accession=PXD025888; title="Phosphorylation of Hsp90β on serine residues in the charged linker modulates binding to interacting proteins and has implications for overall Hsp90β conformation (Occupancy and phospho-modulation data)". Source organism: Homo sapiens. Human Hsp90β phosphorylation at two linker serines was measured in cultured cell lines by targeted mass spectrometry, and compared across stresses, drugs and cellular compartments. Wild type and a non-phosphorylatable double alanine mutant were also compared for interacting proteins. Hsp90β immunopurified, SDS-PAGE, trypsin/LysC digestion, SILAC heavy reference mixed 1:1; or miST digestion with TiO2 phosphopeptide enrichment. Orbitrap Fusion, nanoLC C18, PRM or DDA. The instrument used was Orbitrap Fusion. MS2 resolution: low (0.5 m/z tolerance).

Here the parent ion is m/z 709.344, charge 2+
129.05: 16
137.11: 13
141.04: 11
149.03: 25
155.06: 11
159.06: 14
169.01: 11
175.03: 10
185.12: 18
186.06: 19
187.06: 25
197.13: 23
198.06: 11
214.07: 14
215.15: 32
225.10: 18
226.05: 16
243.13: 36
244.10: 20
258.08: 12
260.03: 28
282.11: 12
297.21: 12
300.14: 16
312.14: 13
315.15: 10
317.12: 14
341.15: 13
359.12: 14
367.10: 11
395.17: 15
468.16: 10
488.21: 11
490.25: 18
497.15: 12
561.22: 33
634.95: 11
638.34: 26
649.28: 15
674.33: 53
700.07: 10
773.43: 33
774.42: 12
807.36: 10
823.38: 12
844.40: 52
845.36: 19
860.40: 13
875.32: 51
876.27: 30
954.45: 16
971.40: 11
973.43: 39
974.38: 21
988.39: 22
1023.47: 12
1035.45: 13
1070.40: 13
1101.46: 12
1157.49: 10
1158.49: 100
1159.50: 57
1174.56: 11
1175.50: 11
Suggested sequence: MQGQEAVLAMSSR[Label:13C(6)15N(4)] [secure]
Modifications: a heavy SILAC label on R13 | Formula: C50[13C]6H98N14[15N]4O20S2 | Theoretical neutral mass: 1416.6729 Da | Explained intensity: 45% | Backbone bonds with an ion: 10 of 12 | Stretches of unproven order: M1-Q2
Ion assignments:
129.05: 16 [?]
137.11: 13 [?]
141.04: 11 [?]
149.03: 25 [?]
155.06: 11 [?]
159.06: 14 [?]
169.01: 11 [?]
175.03: 10 [?]
185.12: 18 [y1]
186.06: 19 [?]
187.06: 25 [?]
197.13: 23 [?]
198.06: 11 [?]
214.07: 14 [?]
215.15: 32 [?]
225.10: 18 [?]
226.05: 16 [?]
243.13: 36 [b2-NH3]
244.10: 20 [?]
258.08: 12 [?]
260.03: 28 [b2]
282.11: 12 [?]
297.21: 12 [?]
300.14: 16 [b3-NH3]
312.14: 13 [?]
315.15: 10 [?]
317.12: 14 [b3]
341.15: 13 [y3-H2O]
359.12: 14 [y3]
367.10: 11 [?]
395.17: 15 [?]
468.16: 10 [?]
488.21: 11 [?]
490.25: 18 [y4]
497.15: 12 [?]
561.22: 33 [y5]
634.95: 11 [?]
638.34: 26 [?]
649.28: 15 [?]
674.33: 53 [y6]
700.07: 10 [?]
773.43: 33 [y7]
774.42: 12 [y7 isotope]
807.36: 10 [?]
823.38: 12 [?]
844.40: 52 [y8]
845.36: 19 [y8 isotope]
860.40: 13 [?]
875.32: 51 [?]
876.27: 30 [?]
954.45: 16 [?]
971.40: 11 [?]
973.43: 39 [y9]
974.38: 21 [y9 isotope]
988.39: 22 [?]
1023.47: 12 [?]
1035.45: 13 [?]
1070.40: 13 [?]
1101.46: 12 [y10]
1157.49: 10 [?]
1158.49: 100 [y11]
1159.50: 57 [y11 isotope]
1174.56: 11 [?]
1175.50: 11 [?]